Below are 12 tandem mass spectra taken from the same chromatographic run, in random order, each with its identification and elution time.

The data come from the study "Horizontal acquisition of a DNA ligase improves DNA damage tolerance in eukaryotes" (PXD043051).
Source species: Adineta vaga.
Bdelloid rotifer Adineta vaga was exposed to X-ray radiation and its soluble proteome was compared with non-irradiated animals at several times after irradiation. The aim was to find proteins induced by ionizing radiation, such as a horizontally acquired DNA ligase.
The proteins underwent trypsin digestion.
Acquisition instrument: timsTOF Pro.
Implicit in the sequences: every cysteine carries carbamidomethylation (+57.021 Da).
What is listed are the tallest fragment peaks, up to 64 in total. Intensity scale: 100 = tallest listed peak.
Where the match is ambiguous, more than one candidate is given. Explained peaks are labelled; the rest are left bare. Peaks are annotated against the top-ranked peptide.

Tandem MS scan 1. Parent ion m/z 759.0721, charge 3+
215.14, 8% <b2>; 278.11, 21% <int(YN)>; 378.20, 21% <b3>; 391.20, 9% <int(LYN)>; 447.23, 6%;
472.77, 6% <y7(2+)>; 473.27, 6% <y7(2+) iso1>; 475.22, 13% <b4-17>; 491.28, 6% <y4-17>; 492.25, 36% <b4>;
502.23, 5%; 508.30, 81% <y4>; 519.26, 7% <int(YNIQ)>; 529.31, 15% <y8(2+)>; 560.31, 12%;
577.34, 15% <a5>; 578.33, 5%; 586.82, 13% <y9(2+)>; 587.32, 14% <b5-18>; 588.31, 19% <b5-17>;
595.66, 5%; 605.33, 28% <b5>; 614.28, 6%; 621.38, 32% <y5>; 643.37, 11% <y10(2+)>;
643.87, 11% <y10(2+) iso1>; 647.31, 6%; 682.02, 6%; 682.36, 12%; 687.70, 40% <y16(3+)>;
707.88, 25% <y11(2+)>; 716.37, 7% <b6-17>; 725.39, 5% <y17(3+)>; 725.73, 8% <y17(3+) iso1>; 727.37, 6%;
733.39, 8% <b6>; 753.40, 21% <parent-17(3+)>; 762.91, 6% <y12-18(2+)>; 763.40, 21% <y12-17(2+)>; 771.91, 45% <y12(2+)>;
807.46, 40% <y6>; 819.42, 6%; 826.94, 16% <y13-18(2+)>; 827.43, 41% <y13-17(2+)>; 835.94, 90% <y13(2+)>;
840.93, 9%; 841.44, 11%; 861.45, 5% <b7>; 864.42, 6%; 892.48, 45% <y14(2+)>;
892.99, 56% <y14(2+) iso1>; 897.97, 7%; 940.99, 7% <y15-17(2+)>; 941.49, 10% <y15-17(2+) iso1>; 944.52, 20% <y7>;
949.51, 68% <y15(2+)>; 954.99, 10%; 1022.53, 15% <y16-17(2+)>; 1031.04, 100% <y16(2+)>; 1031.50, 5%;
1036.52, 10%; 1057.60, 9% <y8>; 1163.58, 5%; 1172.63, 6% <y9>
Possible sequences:
#1 TLYNIQQELDLHWIPVHR, almost certain
tR = 76.5 min

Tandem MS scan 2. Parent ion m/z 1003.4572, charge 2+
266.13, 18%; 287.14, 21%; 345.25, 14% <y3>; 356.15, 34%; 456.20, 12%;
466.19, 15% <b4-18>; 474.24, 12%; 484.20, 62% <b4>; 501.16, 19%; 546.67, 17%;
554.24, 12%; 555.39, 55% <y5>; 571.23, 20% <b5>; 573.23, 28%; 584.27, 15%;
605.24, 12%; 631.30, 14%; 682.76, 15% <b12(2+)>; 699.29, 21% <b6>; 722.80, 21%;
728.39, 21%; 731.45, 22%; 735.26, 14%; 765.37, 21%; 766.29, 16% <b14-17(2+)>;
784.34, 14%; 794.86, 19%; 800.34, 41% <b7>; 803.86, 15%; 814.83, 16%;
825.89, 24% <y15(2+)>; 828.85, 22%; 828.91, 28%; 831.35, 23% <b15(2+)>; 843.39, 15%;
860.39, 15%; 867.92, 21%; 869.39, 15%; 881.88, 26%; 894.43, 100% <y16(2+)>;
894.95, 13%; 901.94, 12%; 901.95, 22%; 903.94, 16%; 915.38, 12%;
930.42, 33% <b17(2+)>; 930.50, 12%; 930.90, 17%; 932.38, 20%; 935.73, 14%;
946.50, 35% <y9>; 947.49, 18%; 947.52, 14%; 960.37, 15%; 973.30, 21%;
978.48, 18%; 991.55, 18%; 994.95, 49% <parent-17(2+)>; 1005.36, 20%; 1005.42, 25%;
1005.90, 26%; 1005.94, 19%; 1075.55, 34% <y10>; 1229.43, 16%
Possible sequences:
#1 SMHQSQTMEGCSSPLVVK, almost certain
tR = 29.5 min

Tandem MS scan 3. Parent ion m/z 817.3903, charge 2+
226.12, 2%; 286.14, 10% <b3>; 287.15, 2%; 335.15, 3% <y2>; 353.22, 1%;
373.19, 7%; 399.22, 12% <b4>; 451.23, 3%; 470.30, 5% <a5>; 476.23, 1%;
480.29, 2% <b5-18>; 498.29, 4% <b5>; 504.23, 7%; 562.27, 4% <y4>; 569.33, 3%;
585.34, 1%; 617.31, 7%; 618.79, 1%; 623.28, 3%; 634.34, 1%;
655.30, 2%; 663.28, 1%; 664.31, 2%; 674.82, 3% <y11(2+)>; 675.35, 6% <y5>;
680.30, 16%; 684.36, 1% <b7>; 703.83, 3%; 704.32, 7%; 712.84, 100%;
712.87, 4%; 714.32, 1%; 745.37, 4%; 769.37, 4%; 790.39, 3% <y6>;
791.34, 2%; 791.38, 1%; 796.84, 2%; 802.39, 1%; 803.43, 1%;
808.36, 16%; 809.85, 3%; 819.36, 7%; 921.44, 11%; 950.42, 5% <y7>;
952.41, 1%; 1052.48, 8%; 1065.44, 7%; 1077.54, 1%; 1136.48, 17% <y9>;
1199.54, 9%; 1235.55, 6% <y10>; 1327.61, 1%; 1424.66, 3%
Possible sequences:
#1 DGLLVGECDLNLCR, almost certain
tR = 70.7 min

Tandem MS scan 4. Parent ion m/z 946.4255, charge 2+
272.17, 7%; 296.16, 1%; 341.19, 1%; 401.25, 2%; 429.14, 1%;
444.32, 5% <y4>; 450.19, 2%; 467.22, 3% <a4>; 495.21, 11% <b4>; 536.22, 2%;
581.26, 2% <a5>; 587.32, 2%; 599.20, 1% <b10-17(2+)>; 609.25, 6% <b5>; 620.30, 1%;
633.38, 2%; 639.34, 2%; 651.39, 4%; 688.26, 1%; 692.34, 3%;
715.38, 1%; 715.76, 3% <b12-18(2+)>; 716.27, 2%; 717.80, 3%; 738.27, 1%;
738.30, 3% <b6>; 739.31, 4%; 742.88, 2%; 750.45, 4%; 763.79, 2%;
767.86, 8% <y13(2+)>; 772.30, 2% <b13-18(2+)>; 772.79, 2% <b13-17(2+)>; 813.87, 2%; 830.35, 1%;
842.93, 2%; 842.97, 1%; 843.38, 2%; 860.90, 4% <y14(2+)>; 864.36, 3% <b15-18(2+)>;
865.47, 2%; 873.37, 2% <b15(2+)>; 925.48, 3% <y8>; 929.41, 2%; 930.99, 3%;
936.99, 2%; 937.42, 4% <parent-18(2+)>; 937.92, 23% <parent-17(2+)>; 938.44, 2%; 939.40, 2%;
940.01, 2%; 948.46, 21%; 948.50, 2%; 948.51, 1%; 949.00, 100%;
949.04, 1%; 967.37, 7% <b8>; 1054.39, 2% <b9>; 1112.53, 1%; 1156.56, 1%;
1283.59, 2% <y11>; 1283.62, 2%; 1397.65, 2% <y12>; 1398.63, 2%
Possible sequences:
#1 GNWHNENDSCFSLLAK, almost certain
tR = 45.5 min

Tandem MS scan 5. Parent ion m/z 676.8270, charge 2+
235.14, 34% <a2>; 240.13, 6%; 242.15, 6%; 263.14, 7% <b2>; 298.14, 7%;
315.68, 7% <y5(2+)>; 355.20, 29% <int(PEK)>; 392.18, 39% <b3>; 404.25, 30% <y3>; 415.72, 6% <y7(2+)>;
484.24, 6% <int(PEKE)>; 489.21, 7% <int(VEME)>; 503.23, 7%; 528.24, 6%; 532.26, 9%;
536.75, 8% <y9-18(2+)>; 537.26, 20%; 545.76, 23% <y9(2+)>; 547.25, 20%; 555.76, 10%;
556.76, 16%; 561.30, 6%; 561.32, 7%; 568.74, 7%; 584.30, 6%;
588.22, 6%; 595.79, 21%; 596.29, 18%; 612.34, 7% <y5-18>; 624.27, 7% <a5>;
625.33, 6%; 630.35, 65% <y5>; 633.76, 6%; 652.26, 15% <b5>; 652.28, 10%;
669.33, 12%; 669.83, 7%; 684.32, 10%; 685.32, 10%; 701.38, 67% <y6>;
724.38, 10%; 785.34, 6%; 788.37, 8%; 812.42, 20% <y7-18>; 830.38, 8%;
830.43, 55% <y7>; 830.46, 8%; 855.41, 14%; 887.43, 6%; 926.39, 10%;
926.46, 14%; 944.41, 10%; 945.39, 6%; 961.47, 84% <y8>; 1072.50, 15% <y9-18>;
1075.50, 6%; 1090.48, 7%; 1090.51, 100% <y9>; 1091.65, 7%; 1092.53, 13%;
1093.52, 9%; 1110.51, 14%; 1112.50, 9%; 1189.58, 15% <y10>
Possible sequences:
#1 YVEMEAPEKEK, almost certain
tR = 16.9 min

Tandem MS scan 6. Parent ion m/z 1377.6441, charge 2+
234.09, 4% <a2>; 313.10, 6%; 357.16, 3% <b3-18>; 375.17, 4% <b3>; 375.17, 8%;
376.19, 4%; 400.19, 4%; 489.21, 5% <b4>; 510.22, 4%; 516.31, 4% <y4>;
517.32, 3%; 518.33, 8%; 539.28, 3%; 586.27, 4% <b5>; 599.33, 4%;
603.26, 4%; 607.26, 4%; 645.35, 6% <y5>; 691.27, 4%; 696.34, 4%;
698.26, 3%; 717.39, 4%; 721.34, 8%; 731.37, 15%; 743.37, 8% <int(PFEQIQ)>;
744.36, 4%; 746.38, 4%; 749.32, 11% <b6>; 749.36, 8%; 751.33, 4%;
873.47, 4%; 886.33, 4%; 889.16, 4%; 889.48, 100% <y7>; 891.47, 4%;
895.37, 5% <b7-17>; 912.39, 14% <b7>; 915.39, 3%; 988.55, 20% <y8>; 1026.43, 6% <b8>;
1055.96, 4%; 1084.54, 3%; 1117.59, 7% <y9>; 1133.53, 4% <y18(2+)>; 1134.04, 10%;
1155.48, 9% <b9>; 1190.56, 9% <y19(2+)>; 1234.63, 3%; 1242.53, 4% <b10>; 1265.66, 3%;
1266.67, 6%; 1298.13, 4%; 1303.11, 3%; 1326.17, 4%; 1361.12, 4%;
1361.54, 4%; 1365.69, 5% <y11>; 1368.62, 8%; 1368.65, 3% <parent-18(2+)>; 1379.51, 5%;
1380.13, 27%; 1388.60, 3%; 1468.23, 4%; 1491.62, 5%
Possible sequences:
#1 CTLNPYYNESFTFEVPFEQIQK, almost certain
tR = 88.9 min

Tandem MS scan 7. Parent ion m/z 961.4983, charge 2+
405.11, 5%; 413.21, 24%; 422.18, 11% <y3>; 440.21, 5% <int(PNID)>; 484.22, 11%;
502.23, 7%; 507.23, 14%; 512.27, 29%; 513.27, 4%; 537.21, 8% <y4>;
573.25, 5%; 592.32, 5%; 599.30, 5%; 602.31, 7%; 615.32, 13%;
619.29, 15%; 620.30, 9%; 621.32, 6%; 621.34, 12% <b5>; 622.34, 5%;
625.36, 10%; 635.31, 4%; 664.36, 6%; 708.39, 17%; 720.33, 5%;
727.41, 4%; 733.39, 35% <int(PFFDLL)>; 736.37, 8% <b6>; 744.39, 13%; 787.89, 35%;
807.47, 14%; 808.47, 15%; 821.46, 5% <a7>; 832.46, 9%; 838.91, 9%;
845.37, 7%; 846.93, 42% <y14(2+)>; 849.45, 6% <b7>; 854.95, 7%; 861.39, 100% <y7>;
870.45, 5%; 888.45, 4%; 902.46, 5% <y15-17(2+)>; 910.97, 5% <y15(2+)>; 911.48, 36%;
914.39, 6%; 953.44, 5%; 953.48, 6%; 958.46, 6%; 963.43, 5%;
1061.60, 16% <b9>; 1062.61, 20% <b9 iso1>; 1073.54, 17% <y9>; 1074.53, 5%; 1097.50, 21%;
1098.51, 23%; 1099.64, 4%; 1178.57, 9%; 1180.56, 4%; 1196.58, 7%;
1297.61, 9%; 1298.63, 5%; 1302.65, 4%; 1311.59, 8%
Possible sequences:
#1 TKPFFDLLVPNIDSCR, almost certain
tR = 80.1 min

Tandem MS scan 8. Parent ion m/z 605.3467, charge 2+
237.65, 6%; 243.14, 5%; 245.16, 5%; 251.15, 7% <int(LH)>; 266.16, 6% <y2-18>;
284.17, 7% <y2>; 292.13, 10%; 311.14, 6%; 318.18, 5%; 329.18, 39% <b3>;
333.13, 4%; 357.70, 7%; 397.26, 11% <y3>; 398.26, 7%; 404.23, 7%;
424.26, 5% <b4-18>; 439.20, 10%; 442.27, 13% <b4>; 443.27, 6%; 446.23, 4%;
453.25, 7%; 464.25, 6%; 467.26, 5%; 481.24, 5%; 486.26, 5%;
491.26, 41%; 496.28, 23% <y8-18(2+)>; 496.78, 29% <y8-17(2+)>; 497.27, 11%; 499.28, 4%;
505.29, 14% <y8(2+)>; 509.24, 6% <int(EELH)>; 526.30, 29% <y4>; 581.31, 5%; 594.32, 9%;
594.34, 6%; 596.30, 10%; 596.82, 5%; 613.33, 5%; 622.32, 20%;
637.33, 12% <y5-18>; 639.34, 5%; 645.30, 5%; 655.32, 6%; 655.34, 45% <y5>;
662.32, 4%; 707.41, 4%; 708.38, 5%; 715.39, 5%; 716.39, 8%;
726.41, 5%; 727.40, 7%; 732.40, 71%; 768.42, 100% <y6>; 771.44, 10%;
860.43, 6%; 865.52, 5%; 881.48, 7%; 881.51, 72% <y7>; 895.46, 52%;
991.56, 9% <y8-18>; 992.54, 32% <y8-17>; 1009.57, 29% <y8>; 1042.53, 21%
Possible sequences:
#1 SLQILEELHK, almost certain
tR = 49.1 min

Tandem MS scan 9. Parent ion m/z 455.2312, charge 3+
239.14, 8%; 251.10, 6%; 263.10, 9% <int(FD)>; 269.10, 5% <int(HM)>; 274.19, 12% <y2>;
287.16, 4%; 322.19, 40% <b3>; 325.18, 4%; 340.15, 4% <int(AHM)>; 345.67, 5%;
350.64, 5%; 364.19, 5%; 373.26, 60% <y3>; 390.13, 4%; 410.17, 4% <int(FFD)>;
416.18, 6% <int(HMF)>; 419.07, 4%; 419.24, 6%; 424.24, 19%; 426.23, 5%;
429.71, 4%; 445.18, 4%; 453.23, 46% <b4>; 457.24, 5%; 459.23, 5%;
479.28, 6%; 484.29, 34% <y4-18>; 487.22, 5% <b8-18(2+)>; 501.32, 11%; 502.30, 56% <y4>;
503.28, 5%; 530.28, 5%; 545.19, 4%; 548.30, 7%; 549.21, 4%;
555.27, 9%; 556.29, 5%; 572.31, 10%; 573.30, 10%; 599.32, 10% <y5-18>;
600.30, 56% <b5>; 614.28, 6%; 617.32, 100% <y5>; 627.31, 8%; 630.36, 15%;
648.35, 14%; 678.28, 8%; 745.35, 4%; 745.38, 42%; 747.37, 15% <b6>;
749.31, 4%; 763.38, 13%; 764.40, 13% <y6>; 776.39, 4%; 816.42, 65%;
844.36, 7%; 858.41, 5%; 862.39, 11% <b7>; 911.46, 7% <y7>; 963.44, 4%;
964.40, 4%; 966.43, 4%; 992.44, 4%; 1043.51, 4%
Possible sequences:
#1 LAHMFFDEVVR, almost certain
tR = 56.5 min

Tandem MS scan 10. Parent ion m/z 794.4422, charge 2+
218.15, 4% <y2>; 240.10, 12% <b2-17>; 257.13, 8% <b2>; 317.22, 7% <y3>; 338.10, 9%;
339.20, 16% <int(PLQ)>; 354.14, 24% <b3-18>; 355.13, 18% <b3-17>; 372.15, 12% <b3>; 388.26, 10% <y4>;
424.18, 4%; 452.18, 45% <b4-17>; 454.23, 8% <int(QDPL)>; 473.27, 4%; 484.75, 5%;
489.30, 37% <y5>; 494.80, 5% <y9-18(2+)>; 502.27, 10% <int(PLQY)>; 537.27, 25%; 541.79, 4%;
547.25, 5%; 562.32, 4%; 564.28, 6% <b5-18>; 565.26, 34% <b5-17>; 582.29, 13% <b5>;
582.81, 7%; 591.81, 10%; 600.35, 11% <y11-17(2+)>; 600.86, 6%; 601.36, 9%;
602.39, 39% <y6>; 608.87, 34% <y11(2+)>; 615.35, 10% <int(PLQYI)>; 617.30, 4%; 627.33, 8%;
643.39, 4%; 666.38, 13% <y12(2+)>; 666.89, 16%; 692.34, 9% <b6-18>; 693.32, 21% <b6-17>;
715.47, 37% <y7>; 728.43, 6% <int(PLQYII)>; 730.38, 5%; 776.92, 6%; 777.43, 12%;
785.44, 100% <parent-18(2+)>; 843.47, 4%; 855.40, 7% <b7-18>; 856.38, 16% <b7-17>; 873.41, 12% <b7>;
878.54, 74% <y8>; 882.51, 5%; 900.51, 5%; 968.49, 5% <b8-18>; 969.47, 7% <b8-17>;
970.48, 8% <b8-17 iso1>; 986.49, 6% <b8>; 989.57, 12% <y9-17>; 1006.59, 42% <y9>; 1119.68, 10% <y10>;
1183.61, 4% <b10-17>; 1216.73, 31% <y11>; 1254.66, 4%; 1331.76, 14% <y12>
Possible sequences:
#1 QQDPLQYIITAVAK, almost certain
tR = 88.4 min

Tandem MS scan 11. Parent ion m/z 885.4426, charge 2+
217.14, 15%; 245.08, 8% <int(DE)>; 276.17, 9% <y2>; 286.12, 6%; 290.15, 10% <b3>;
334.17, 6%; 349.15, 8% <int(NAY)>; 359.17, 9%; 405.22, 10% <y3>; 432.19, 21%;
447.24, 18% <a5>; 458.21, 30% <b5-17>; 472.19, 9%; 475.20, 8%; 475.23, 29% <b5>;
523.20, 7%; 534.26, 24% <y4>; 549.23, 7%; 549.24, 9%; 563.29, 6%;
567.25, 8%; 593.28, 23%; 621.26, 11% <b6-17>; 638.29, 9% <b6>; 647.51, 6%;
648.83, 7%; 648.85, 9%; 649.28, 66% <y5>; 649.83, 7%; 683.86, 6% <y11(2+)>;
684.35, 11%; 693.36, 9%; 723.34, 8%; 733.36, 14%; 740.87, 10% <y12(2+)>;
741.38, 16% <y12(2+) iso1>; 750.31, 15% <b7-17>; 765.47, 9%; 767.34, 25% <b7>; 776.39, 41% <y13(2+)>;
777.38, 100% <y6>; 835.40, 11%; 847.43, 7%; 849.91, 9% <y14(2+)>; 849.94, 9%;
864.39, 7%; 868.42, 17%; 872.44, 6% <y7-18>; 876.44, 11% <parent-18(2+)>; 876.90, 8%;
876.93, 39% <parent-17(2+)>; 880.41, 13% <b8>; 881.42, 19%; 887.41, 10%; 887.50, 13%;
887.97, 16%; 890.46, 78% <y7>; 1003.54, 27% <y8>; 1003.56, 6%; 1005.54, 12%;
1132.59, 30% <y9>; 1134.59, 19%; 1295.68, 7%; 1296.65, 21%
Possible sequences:
#1 AFANAYEILKDEETR, almost certain
tR = 56.3 min

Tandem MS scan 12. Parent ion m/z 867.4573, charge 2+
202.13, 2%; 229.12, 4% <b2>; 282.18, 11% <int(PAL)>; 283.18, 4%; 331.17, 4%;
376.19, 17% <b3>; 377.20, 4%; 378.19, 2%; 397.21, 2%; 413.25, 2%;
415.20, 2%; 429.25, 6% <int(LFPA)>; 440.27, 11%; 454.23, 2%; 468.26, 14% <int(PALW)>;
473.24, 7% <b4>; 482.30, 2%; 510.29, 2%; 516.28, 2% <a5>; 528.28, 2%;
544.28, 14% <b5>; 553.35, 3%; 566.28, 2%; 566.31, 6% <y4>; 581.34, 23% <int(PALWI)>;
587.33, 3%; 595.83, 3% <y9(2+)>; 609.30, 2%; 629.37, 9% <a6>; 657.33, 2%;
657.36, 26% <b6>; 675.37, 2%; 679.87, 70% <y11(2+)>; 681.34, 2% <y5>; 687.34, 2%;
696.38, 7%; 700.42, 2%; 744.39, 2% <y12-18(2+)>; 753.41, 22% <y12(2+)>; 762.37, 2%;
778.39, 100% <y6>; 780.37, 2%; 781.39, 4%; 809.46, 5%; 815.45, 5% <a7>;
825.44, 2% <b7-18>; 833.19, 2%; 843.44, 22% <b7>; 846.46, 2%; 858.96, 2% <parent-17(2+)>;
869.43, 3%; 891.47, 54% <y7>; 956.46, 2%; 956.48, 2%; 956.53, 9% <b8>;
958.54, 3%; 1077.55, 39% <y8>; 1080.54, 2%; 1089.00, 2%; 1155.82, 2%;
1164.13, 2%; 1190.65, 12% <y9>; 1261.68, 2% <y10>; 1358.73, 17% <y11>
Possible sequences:
#1 DLFPALWIPDLFMR, almost certain
tR = 102.8 min